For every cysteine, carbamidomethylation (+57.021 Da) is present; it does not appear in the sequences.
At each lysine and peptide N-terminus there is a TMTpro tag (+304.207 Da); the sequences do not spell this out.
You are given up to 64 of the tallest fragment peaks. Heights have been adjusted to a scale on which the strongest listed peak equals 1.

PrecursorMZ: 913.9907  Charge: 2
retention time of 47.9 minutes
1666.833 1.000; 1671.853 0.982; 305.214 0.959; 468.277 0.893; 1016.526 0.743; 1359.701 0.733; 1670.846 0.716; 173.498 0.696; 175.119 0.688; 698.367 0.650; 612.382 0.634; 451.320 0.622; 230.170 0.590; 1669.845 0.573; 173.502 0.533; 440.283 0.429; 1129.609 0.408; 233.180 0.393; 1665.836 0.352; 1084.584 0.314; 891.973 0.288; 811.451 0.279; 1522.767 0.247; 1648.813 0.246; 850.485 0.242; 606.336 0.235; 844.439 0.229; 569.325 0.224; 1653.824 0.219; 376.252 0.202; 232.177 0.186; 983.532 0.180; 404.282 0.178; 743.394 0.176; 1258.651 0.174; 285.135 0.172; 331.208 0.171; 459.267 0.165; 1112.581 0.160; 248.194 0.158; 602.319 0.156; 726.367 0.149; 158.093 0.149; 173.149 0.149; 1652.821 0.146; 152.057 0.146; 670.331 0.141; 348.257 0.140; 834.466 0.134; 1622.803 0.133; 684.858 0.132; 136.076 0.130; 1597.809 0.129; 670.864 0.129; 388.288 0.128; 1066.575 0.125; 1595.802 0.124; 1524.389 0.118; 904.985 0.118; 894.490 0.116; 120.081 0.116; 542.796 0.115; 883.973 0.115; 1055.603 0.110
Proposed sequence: YTEITATHFQGVR
Estimated confidence: 0.99
Chemical formula: C76[13C]7H128N20[15N]2O24; Mass error: +1.2 ppm; Matched intensity: 45%; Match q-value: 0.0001; From protein: Glycogen debranching enzyme (Agl, A6HVA9); Protein's organism: Rattus norvegicus; Measured neutral mass: 1825.967 Da; Order not shown by the fragments: T5-A6, G11-V12
Fragment annotation:
120.081,F immonium
136.076,Y immonium
158.093,y1-NH3
175.119,y1
305.214,intact tag
331.208,y3
440.283,a1
459.267,y4
468.277,b1
569.325,b2
602.319,b8-H2O++
606.336,y5
684.858,b9++
698.367,b3
726.367,y6-NH3
743.394,y6
811.451,b4
844.439,y7
894.490,b5-H2O
904.985,prec-H2O++
983.532,b6
1016.526,y9
1066.575,b7-H2O
1084.584,b7
1112.581,y10-NH3
1129.609,y10
1258.651,y11
1359.701,y12

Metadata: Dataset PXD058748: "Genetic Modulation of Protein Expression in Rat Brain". Sample organism: Rattus norvegicus. Conditions of this sample: material: whole brain. Protease used: trypsin. Peptides were fragmented with HCD and the spectra were recorded on Orbitrap Fusion.